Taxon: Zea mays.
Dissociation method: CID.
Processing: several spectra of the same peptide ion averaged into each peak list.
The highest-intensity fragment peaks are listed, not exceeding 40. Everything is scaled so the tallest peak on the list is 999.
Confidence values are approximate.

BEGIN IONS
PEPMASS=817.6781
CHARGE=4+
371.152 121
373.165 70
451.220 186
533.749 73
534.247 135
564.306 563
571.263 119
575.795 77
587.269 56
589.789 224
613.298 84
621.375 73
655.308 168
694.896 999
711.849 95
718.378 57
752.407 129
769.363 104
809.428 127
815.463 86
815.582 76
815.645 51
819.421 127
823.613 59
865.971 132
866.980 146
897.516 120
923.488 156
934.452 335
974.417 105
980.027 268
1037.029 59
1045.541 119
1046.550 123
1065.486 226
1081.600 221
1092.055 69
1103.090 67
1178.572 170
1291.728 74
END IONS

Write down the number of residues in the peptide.
Number of residues: 29.

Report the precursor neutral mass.
In daltons, 3266.683, from (m/z − 1.00728) × 4.

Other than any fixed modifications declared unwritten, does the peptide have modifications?
None.

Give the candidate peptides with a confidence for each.
AHEIIPGTDMLMLDINDPPLPSYLVLHPR
Confidence: confident

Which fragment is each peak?
  694.896 y12^2
  564.306 b5
  934.452 b9
  980.027 y17^2
  1065.486 b10
  589.789 b11^2
  1081.600 y9
  451.220 b4
  1178.572 b11
  655.308 b12^2
  923.488 y16^2
  865.971 y15^2
  752.407 y13^2
  809.428 y14^2
  819.421 b8
  371.152 internal PGTD
  897.516 y7
  1045.541 y18^2
  769.363 b14^2
  711.849 b13^2
  1291.728 y11
  621.375 y5
  1037.029 y18-NH3^2
  718.378 b7

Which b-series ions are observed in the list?
b4, b5, b7, b8, b9, b10, b11, b12, b13 and b14.

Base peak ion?
The peak at m/z 694.896 is y12^2: the last 12 residues (PPLPSYLVLHPR), charge 2+.

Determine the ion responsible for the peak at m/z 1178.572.
For m/z 1178.572, the assignment is b11: the first 11 residues (AHEIIPGTDML), charge 1+.

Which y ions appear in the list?
y5, y7, y9, y11, y12, y13, y14, y15, y16, y17 and y18.